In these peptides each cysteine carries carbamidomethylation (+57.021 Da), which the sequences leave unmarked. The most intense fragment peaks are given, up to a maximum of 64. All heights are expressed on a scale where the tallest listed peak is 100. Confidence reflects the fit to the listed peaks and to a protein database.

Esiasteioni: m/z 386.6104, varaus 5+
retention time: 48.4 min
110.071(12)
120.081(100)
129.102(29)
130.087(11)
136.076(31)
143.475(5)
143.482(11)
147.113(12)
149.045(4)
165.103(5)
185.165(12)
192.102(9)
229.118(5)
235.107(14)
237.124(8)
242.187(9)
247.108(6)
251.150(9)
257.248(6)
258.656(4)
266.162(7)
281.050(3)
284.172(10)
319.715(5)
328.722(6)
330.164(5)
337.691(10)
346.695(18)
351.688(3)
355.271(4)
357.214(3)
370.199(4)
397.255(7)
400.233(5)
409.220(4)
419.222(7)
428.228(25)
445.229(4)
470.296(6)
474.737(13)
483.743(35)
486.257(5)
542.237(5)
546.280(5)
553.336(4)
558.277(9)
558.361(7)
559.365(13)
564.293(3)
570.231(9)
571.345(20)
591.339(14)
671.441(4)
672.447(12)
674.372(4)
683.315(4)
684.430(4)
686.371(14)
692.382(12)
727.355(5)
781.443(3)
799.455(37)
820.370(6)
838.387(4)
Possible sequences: {"LKLDTIDFQYTGHLHK": "99%"}
PTMs: none
Formula: C89H137N23O25
Observed mass: 1928.016 Da
Annotation:
| m/z | ion |
|---|---|
| 110.07 | immonium H |
| 120.08 | immonium F |
| 129.10 | y1-18 |
| 130.09 | y1-17 |
| 136.08 | immonium Y |
| 147.11 | y1 |
| 229.12 | internal-LD |
| 242.19 | b2 |
| 251.15 | internal-HL |
| 266.16 | y2-18 |
| 284.17 | y2 |
| 330.16 | internal-LDT |
| 337.69 | y6-18^2 |
| 346.70 | y6^2 |
| 355.27 | b3 |
| 357.21 | internal-KLD |
| 397.26 | y3 |
| 400.23 | b7^2 |
| 409.22 | internal-TGHL |
| 419.22 | y7-18^2 |
| 428.23 | y7^2 |
| 445.23 | internal-GHLH |
| 470.30 | b4 |
| 483.74 | y8-17^2 |
| 553.34 | b5-18 |
| 571.35 | b5 |
| 591.34 | y5 |
| 674.37 | y6-18 |
| 684.43 | b6 |
| 692.38 | y6 |
| 781.44 | b7-18 |
| 799.46 | b7 |

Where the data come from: Proteins were digested with trypsin. Instrument used: Orbitrap Ascend.